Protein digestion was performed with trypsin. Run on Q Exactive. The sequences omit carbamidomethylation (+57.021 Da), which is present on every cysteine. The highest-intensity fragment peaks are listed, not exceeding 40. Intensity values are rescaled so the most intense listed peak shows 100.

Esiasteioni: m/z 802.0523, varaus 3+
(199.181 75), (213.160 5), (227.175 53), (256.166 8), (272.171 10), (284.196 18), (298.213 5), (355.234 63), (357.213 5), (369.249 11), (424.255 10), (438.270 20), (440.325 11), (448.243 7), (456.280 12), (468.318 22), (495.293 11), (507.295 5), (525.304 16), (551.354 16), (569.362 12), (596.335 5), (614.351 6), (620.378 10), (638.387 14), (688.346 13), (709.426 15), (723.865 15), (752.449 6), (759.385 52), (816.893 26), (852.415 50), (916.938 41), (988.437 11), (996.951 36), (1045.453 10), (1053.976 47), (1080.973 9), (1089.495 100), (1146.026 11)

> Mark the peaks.
- 199.18: a2
- 227.18: b2
- 272.17: y2
- 298.21: b3
- 688.35: y11^2
- 723.87: y12^2
- 752.45: y6
- 759.39: y13^2
- 816.89: y14^2
- 852.42: y15^2
- 916.94: y16^2
- 988.44: y17-NH3^2
- 996.95: y17^2
- 1045.45: y18-NH3^2
- 1053.98: y18^2
- 1080.97: y19-NH3^2
- 1089.50: y19^2
- 1146.03: y20^2

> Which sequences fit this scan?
{"LLANCEADAACTQAYPNLRPR": "99%"}

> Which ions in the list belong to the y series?
y2, y6, y11, y12, y13, y14, y15, y16, y17, y18, y19 and y20.

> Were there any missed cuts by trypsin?
No, none.

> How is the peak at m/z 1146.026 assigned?
m/z 1146.026 = y20^2; the last 20 residues (LANCEADAACTQAYPNLRPR), charge 2+.